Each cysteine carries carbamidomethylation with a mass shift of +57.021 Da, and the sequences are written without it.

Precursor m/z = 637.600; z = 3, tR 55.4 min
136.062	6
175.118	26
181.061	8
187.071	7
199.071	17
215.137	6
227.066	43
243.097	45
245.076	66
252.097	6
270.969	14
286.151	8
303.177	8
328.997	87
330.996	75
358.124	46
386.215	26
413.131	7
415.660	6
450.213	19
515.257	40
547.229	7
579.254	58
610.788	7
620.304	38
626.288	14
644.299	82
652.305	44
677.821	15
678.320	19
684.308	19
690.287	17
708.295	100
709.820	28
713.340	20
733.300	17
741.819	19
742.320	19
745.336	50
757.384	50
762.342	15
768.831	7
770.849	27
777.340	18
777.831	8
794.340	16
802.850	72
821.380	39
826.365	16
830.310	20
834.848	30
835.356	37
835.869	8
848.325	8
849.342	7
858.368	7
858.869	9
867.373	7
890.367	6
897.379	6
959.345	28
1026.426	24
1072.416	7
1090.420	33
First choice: (+42.01)-AEDADM(+15.99)RNELEEM(+15.99)QR
P(correct): 99%
Molecular formula: C73H119N23O33S2
Matched intensity: 59%
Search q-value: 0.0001
Residues whose order the peaks leave open: A1-E2, R7-E9
Labelled peaks: 175.118 y1, 243.097 b2, 286.151 y2-NH3, 303.177 y2, 358.124 b3, 386.215 y3-CH4SO, 450.213 y3, 515.257 y4-CH4SO, 547.229 int(M(+15.99)RNE), 579.254 y4, 610.788 y9++, 644.299 y5-CH4SO, 652.305 y10-CH4SO++, 684.308 y10++, 690.287 y5-H2O, 708.295 y5, 709.820 y11-CH4SO++, 733.300 y11-NH3++, 741.819 y11++, 742.320 y11++ isotope, 745.336 y12-CH4SO++, 757.384 y6-CH4SO, 768.831 y12-NH3++, 777.340 y12++, 802.850 y13-CH4SO++, 821.380 y6, 834.848 y13++, 835.356 y13++ isotope, 890.367 y14-H2O++, 1090.420 b9

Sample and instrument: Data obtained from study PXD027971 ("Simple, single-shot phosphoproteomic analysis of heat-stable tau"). Species in the dataset: Macaca mulatta and Rattus norvegicus. Sample conditions: material: dorsolateral prefrontal cortex; time: 7 years of age; age group: young; extract: heat-stable fraction, total lysate (unenriched). Protease for the digest: trypsin. Acquisition instrument: Q Exactive.